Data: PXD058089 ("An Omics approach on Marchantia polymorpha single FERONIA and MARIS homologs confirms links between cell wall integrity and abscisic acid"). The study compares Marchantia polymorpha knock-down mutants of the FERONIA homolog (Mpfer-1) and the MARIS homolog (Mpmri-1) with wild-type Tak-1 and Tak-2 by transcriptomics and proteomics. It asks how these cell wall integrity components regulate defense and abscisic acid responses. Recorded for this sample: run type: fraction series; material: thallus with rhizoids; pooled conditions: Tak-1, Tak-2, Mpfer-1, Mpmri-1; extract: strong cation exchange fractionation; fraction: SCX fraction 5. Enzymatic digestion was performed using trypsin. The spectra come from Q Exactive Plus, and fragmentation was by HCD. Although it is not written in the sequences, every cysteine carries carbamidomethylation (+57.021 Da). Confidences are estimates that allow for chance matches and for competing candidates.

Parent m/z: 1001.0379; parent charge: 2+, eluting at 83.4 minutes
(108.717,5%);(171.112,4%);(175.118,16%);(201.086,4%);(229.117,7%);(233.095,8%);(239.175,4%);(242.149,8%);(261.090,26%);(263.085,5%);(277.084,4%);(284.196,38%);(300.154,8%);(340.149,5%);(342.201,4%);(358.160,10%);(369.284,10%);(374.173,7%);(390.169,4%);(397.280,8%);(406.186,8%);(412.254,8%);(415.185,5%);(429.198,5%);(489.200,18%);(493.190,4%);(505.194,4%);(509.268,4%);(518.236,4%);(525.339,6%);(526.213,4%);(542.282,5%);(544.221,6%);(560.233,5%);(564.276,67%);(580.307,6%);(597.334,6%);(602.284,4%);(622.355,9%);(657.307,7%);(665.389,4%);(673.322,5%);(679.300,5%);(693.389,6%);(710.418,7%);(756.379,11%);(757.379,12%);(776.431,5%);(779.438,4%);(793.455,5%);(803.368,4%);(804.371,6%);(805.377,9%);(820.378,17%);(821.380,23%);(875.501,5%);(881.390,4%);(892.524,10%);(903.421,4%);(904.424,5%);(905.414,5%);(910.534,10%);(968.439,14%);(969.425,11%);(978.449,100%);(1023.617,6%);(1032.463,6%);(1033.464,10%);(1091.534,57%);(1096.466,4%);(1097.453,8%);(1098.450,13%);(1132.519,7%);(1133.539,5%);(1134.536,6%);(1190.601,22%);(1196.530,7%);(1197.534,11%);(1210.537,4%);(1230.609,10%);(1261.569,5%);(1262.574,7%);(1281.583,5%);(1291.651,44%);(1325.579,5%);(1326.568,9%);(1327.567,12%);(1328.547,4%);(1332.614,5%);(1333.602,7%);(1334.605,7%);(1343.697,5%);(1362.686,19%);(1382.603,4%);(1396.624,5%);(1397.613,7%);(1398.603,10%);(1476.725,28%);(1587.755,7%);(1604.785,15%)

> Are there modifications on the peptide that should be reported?
Negative.

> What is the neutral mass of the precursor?
The neutral mass is 2000.061 Da, from (m/z − 1.00728) × 2.

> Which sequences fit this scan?
1. IGLIQNATVLPTTDPYER - 0.99

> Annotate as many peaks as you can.
171.11 b2 | 175.12 y1 | 242.15 int(IQ) | 284.20 b3 | 300.15 int(PTT) | 369.28 a4 | 397.28 b4 | 412.25 int(GLIQ) | 415.19 int(PTTD) | 505.19 int(DPYE) | 525.34 b5 | 564.28 y4 | 622.36 b6-NH3 | 679.30 y5 | 693.39 b7-NH3 | 710.42 b7 | 793.46 b8-H2O | 881.39 y7 | 892.52 b9-H2O | 910.53 b9 | 978.45 y8 | 1023.62 b10 | 1091.53 y9 | 1190.60 y10 | 1291.65 y11 | 1362.69 y12 | 1476.73 y13 | 1587.76 y14-NH3 | 1604.79 y14

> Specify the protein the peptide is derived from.
Beta-ureidopropionase (AXG93_3037s1020, A0A176WLG1), residues 90 to 107; it is shared, with other genes numbering 1.

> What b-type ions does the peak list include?
b2, b3, b4, b5, b7, b9 and b10.